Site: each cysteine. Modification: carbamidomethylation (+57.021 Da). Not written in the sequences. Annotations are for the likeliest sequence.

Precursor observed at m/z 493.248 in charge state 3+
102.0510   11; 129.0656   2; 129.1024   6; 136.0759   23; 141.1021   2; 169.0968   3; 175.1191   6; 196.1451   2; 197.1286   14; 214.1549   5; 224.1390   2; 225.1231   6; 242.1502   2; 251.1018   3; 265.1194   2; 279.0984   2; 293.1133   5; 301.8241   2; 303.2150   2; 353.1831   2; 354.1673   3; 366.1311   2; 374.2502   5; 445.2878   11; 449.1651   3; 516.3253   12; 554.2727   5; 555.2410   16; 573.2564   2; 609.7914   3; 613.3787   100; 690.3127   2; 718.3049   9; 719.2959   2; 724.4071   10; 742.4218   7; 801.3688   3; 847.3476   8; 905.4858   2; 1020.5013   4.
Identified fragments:
y1 +R	175.1191
y2 +K	303.2150
y3 +A	374.2502
y4 +A	445.2878
y5 +A	516.3253
y6 +P	613.3787
y7 +E	742.4218
y8 +Y	905.4858
y10²⁺ +SD	554.2727
b2 +QL	242.1502
b5 +ESD	573.2564
y7-H2O	724.4071
y11-H2O²⁺	609.7914
b2-H2O	224.1390
b2-NH3	225.1231
b3-H2O	353.1831
b3-NH3	354.1673
b5-H2O	555.2410
b6-H2O	718.3049
b6-NH3	719.2959
b7-H2O	847.3476
a2	214.1549
internal PA-CO	141.1021
internal PA	169.0968
internal DY-CO	251.1018
internal YE-CO	265.1194
internal DY	279.0984
internal YE	293.1133
internal SDY	366.1311
Y immonium	136.0759
Peptide: QLESDYEPAAAKR - very strong, 99%
Chemical formula: C63H100N18O23 | Calculated mass: 1476.7209 Da | Intensity explained: 84% | Cleavages seen: 10 of 12 | From protein: Prokaryotic-type class I peptide chain release factors domain-containing protein (SMACR_06612, A0A8S8ZM63) | Location: 60-72 | Protein's organism: Sordaria macrospora | Order not fixed by the main ion series: Q1-L2, S4-D5

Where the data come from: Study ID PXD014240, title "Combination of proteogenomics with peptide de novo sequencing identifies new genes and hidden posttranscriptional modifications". The origin of the sample is Sordaria macrospora. Recorded for this sample: strain: R19027 (wild type); genotype: wild type; genome: PRJNA391581; material: mycelium; time: 7 days; medium: BMM liquid medium; method: trypsin digestion, pH 8. Proteins were cut into peptides with trypsin.